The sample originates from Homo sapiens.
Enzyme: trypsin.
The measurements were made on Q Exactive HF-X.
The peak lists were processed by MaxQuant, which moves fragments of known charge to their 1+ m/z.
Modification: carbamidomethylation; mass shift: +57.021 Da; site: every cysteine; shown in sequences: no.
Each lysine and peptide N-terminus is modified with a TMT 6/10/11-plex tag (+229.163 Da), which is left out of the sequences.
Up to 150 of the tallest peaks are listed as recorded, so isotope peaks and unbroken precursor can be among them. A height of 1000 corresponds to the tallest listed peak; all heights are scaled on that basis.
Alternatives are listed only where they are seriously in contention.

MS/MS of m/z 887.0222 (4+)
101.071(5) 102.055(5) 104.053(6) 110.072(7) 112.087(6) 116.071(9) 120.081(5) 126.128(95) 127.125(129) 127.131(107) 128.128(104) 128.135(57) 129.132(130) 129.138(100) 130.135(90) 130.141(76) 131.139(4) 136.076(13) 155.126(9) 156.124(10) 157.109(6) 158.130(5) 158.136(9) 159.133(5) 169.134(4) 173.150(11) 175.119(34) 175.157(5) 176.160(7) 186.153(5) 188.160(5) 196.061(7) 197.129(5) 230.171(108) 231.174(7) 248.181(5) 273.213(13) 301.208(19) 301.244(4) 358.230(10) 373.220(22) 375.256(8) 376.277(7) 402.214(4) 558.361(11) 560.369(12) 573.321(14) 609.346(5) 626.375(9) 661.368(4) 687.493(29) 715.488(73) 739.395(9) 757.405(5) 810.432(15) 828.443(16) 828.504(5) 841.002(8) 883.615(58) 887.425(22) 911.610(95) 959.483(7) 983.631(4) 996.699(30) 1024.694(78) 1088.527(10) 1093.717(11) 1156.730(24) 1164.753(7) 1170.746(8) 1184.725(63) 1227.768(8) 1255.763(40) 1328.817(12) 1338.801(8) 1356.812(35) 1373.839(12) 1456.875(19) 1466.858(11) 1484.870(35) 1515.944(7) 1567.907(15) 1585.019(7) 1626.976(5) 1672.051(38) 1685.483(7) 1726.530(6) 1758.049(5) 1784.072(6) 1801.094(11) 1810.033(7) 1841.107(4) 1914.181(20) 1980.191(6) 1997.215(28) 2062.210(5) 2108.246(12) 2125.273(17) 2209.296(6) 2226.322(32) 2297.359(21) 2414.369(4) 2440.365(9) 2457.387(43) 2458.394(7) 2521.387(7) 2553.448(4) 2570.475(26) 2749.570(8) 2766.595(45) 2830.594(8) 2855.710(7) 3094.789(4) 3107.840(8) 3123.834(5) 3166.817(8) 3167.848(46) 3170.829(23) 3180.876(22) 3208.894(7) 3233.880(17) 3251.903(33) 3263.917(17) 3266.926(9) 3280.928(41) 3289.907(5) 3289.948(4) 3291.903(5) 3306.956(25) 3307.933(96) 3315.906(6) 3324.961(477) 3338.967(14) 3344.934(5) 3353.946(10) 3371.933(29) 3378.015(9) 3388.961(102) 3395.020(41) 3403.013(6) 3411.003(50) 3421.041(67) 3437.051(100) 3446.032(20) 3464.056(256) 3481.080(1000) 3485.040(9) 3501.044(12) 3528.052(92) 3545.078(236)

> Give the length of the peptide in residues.
It contains 23 residues.

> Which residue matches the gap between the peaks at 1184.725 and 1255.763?
Gap 71.038: alanine (A), residue mass 71.037.

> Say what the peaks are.
175.119 = y1+; 373.220 = y3+; 626.375 = y5+; 983.631 = y6+; 1585.019 = y9+; 1672.051 = y10+; 1801.094 = y11+; 1914.181 = y12+; 2521.387 = y17+; 2830.594 = y20+; 301.208 = b1+; 358.230 = b2+; 715.488 = b3+; 911.610 = b5+; 1024.694 = b6+; 1184.725 = b7+; 1255.763 = b8+; 1356.812 = b9+; 1484.870 = b10+; 157.109 = y1-H2O+; 609.346 = y5-NH3+; 1784.072 = y11-NH3+; 1997.215 = y13-CH4SO+; 2125.273 = y14-CH4SO+; 2226.322 = y15-CH4SO+; 2297.359 = y16-CH4SO+; 2457.387 = y17-CH4SO+; 2570.475 = y18-CH4SO+; 2766.595 = y20-CH4SO+; 3170.829 = y21-NH3+; 3180.876 = y22-CH4SO+; 1338.801 = b9-H2O+; 1466.858 = b10-H2O+; 1567.907 = b11-CH4SO+; 1810.033 = b13-CH4SO+; 2855.710 = b18-CH4SO+; 3251.903 = b21-H2O+; 3306.956 = b22-CH4SO+; 3353.946 = b22-NH3+; 273.213 = a1+; 687.493 = a3+; 883.615 = a5+; 996.699 = a6+; 1156.730 = a7+; 1227.768 = a8+; 1328.817 = a9+; 1456.875 = a10+; 3545.078 = precursor+; 101.071 = imm. Q; 102.055 = imm. E; 104.053 = imm. M; 112.087 = imm. R-NH3; 230.171 = tag ion; 126.128 = tag reporter; 127.125 = tag reporter; 127.131 = tag reporter; 128.128 = tag reporter; 128.135 = tag reporter; 129.132 = tag reporter; 129.138 = tag reporter; 130.135 = tag reporter; 130.141 = tag reporter; 131.139 = tag reporter; 231.174 = tag ion M+1; 2458.394 = y17-CH4SO+ M+1

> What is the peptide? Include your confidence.
1. AGKPVICATQM(+15.99)LESMIKKPRPTR: 0.99

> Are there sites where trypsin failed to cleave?
Yes, 1; the enzyme did not cut after K17.

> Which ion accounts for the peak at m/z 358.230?
It is b2+ at m/z 358.230: the first 2 residues (AG), charge 1+.

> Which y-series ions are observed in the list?
y1, y3, y5, y6, y9, y10, y11, y12, y17 and y20.